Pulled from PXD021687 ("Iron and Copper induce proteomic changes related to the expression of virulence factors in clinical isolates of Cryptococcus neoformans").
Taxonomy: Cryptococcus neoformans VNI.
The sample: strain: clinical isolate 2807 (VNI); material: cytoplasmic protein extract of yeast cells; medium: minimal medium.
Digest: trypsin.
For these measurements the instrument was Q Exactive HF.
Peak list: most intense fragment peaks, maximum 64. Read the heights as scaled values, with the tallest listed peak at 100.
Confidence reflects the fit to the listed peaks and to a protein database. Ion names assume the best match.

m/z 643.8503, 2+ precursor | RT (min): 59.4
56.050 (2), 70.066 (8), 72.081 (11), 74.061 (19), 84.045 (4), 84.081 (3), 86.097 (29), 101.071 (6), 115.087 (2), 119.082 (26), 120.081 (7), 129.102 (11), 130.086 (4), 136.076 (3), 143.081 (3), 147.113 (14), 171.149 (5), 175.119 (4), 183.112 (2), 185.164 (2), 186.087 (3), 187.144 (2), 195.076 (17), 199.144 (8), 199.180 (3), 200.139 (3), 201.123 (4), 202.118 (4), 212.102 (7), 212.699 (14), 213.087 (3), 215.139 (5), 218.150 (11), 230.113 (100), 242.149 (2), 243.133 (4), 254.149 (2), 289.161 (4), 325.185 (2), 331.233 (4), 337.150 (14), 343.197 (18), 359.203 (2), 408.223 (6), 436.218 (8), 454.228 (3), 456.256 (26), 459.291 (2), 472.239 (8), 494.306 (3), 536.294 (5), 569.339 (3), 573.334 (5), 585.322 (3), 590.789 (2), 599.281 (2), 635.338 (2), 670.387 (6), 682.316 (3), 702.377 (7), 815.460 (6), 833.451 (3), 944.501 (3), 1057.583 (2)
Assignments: 74.061 = a(1); 84.045 = E-H2O immonium; 84.081 = K-NH3 immonium; 86.097 = L/I immonium; 101.071 = Q immonium; 129.102 = y(1)-H2O; 130.086 = y(1)-NH3; 147.113 = y(1); 200.139 = y(2)-H2O; 201.123 = y(2)-NH3; 202.118 = a(2); 212.102 = b(2)-H2O; 213.087 = b(2)-NH3; 215.139 = int(LE-CO); 218.150 = y(2); 230.113 = b(2); 242.149 = int(QL); 243.133 = int(LE); 325.185 = b(3)-H2O; 331.233 = y(3); 343.197 = b(3); 454.228 = b(4)-H2O; 459.291 = y(4); 472.239 = b(4); 573.334 = y(5); 585.322 = b(5); 635.338 = prec-NH3++; 702.377 = y(6); 815.460 = y(7); 944.501 = y(8); 1057.583 = y(9)
Assignment: TQLELENQIAK [99%]
PTMs: none
Precursor mass error: -1.3 ppm
Backbone bonds with an ion: 9 of 10
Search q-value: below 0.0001
Protein's organism: Cryptococcus neoformans
Precursor neutral mass: 1285.686 Da